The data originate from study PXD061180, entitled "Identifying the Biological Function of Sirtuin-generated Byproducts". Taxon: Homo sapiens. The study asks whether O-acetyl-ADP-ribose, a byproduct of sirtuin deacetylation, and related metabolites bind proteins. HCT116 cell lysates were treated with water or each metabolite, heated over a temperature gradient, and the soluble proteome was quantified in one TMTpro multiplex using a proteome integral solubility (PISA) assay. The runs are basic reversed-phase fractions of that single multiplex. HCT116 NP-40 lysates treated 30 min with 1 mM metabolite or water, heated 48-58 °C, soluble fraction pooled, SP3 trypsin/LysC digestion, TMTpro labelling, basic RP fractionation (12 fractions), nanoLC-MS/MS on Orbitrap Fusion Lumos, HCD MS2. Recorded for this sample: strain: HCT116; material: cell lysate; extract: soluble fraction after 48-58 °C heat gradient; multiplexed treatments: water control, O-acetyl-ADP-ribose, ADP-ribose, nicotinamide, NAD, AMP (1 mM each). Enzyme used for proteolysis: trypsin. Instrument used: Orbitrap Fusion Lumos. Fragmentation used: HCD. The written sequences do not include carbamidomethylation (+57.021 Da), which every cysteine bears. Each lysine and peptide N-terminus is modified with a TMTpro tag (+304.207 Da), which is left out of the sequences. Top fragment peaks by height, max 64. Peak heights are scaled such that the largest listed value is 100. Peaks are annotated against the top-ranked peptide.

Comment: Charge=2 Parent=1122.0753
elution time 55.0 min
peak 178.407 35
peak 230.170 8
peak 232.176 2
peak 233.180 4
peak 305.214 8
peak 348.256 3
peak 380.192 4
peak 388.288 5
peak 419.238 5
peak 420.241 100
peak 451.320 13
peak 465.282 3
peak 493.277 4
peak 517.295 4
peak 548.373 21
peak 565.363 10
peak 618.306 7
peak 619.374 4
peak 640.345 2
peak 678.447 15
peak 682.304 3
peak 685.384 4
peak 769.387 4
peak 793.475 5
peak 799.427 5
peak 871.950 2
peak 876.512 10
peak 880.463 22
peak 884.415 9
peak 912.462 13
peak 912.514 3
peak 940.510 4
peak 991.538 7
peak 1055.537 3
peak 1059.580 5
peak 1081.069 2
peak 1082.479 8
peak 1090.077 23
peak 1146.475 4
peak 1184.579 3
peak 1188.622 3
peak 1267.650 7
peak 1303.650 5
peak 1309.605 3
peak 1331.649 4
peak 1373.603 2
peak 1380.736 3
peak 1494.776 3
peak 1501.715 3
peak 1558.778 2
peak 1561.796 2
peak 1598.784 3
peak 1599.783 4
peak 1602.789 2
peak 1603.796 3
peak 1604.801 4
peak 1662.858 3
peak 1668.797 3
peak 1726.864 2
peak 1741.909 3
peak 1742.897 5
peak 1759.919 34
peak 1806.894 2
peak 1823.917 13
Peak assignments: y1 451.320; y2 565.363; y3 678.447; y4 793.475; y5 940.510; y6 1055.537; y7 1184.579; y8 1331.649; y10 1558.778; y12 1726.864; y13 1823.917; y13²⁺ 912.462; b1 420.241; b2 517.295; b4 685.384; b5 799.427; b6 912.514; b7 1059.580; b8 1188.622; b9 1303.650; y5-CH4SO 876.512; y6-CH4SO 991.538; y8-CH4SO 1267.650; y9-CH4SO 1380.736; y10-CH4SO 1494.776; y12-CH4SO 1662.858; y13-CH4SO 1759.919; y13-NH3 1806.894; y13-CH4SO²⁺ 880.463; b11-CH4SO 1501.715; precursor-CH4SO²⁺ 1090.077; int(PPAN) 380.192; int(PPANL) 493.277; int(PPANLF) 640.345; cleaved tag 305.214
What it could be:
1. DPPANLFEDM(ox)DLNK - 99%
PTMs: oxidation on M10; Formula: C86[13C]14H157N19[15N]4O32S; Theoretical neutral mass: 2242.1437 Da; Precursor error: -3.4 ppm; Cleavages seen: 12 of 13